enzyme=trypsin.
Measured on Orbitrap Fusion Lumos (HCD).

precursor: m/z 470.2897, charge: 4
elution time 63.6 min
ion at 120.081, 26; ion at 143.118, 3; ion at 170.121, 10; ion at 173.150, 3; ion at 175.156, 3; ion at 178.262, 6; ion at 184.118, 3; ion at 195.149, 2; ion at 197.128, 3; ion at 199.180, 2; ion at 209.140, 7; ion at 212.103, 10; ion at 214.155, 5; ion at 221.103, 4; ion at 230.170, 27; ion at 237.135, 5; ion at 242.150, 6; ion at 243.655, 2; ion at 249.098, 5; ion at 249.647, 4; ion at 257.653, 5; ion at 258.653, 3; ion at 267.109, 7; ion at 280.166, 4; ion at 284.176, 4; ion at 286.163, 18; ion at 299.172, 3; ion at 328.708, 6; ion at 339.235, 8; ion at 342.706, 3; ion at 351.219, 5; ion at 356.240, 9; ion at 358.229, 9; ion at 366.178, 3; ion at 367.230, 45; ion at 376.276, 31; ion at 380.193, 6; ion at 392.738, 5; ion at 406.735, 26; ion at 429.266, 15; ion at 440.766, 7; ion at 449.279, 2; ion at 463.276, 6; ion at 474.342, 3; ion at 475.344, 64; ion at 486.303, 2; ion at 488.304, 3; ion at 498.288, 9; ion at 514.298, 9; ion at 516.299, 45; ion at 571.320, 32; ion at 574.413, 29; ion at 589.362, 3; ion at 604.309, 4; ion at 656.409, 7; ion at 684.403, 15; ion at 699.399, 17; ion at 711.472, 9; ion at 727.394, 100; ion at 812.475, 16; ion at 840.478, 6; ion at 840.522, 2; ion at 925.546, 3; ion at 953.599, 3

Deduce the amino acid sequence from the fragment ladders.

Precursor m/z = 470.2897, charge = 4+, neutral mass = 1877.130 Da.

y series | from C-terminus | start H2O + H+ (19.018):
y1 376.276: +357.258 = K(+229.16)
y2 475.344: +99.068 = V
y3 574.413: +99.069 = V
y4 711.472: +137.059 = H
y5 840.522: +129.050 = E
y6 953.599: +113.077 = L/I
What is left from the last y ion to MH+: 924.54 = a stretch of undetermined residues

b ions: N-terminus first, starting mass one proton (1.007):
b1 367.230: +366.223 = H with the terminal +229.16
b2 514.298: +147.068 = F
b3 571.320: +57.022 = G
b4 684.403: +113.083 = L/I
b6 925.546: +241.143 = possibly L/I + Q (order not shown)

Sequence with mass gaps: [TMT6plex]-HFGL[241.143 Da]LEHVVK[TMT6plex]. L is written for L/I.

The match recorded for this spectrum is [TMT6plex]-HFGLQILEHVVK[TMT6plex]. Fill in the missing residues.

241.143 Da is QI, whose residues add up to 241.143.
The whole peptide comes to 1877.129 Da, against 1877.130 measured.

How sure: 0.99
Peak assignments:
120.081	F immonium
184.118	b1^2+
209.140	HV-28 internal
214.155	LQ-28 internal
230.170	cleaved tag
237.135	HV internal
242.150	LQ internal
249.098	EH-18 internal
257.653	b2^2+
267.109	EH internal
286.163	b3^2+
299.172	GLQ internal
339.235	a1
342.706	b4^2+
356.240	y4^2+
366.178	EHV internal
367.230	b1
376.276	y1
380.193	LEH internal
406.735	b5^2+
463.276	b6^2+
475.344	y2
486.303	a2
514.298	b2
571.320	b3
574.413	y3
589.362	y8-17^2+
656.409	a4
684.403	b4
711.472	y4
840.522	y5
925.546	b6
953.599	y6